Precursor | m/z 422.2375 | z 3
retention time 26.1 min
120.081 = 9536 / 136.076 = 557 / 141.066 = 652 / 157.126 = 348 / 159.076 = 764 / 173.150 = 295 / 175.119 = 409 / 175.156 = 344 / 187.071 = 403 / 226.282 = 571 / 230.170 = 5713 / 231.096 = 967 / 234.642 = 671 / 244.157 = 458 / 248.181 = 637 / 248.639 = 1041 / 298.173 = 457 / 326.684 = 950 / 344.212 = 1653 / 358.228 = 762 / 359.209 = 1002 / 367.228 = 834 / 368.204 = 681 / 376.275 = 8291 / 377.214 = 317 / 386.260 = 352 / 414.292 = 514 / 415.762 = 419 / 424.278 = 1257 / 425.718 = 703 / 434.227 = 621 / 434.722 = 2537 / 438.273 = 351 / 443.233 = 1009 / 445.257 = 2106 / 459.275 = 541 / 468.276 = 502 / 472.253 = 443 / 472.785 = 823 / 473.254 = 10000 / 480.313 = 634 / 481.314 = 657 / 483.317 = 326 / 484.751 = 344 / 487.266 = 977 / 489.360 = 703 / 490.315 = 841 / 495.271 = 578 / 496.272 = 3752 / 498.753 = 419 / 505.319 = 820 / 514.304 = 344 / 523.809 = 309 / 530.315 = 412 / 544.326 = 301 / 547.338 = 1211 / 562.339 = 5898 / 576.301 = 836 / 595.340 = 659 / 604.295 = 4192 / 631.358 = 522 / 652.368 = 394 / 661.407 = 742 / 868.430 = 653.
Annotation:
m/z 376.275: y1 +K(+229.16)
m/z 505.319: y2 +E
m/z 562.339: y3 +G
m/z 661.407: y4 +V
m/z 344.212: b1 +(+229.16)-N
m/z 473.254: b2 +E
m/z 604.295: b3 +M
m/z 244.157: y2-H2O²⁺
m/z 544.326: y3-H2O
m/z 445.257: a2
m/z 576.301: a3
m/z 159.076: int. GE-CO
m/z 187.071: int. GE
m/z 230.170: tag ion
Candidate peptides:
- (+229.16)-NEMVGEK(+229.16) [99%]
PTMs: a TMT 6/10/11-plex tag on the N-terminus and a TMT 6/10/11-plex tag on K7
Elemental formula: C48[13C]8H95N11[15N]2O17S
Calculated mass: 1263.6899 Da
Share of listed intensity explained: 48%
Bond coverage: 6 of 6
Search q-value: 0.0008

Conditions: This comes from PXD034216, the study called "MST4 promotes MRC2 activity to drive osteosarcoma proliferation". Sample species: Homo sapiens. Conditions of this sample: strain: SaOS-2; material: osteosarcoma cells; tmt mix: MST4 overexpression and empty vector control, three replicates each. enzyme=trypsin. Peptides were fragmented with HCD and the spectra were recorded on Orbitrap Fusion.